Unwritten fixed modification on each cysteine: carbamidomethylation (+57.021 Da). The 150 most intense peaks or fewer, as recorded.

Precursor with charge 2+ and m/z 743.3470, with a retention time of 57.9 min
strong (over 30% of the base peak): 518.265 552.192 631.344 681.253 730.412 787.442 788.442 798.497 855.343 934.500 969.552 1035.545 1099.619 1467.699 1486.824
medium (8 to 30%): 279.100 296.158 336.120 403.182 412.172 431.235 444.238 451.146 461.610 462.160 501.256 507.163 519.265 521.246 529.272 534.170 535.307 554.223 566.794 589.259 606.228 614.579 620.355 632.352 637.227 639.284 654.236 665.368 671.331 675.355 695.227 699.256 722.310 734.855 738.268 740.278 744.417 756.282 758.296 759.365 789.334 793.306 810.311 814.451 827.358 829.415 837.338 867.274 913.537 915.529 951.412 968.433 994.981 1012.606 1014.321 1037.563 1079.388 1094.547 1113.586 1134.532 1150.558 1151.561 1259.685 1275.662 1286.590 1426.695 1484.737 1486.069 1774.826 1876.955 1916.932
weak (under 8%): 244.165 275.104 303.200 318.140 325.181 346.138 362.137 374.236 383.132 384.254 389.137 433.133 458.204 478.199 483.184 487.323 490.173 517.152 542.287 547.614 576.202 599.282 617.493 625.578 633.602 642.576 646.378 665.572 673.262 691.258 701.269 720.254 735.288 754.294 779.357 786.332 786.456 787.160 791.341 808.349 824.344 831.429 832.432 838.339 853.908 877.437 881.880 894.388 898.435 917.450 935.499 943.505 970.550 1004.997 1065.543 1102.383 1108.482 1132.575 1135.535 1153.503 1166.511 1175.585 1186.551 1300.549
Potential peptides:
1. DGYDTFGVISAQGR (confidence 99%)
Modifications: none
Molecular formula: C64H96N18O23
Theoretical neutral mass: 1484.6896 Da
Error: -6.8 ppm
Matched intensity: 42%
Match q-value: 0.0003
Order taken from the database: D1-Y3, A11-R14
Ions assigned: 787.442 y8, 934.500 y9, 631.344 y6, 518.265 y5, 855.343 b8, 681.253 b6-18, 1035.545 y10, 730.412 y7, 552.192 b5, 788.442 y8 iso1, 1150.558 y11, 1151.561 y11 iso1, 837.338 b8-18, 451.146 b4, 632.352 y6 iso1, 756.282 b7, 336.120 b3, 968.433 b9, 738.268 b7-18, 519.265 y5 iso1, 431.235 y4, 566.794 y11-18^2+, 699.256 b6, 534.170 b5-18, 827.358 a8, 935.499 y9 iso1, 433.133 b4-18, 1108.482 b11-18, 1132.575 y11-18, 838.339 b8-18 iso1

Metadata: Cleavage enzyme: trypsin. The mass spectrometer was timsTOF Pro.